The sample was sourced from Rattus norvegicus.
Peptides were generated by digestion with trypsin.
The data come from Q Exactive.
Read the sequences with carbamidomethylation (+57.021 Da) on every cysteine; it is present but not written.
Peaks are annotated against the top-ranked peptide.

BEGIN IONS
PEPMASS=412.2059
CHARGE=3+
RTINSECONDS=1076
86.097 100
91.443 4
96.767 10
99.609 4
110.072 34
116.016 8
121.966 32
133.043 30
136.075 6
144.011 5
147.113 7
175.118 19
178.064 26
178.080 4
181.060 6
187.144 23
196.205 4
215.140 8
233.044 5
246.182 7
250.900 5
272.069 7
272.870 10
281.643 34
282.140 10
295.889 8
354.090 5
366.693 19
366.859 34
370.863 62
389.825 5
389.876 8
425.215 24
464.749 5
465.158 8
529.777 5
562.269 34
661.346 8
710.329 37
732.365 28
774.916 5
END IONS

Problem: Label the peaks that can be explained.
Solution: y1 = 175.118, y3 = 425.215, y4 = 562.269, y4^2+ = 281.643, y5 = 661.346, y6 = 732.365, y6^2+ = 366.693, y8-H2O^2+ = 464.749, b2-NH3 = 272.069, a1 = 133.043, int TL-CO = 187.144, int TL = 215.140, immonium L/I = 86.097, immonium H = 110.072, immonium Y = 136.075

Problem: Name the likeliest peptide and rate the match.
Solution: {"CQTLAVHSYR": "99%"}

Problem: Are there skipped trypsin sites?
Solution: No missed sites.

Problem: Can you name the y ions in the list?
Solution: y1, y3, y4, y5 and y6.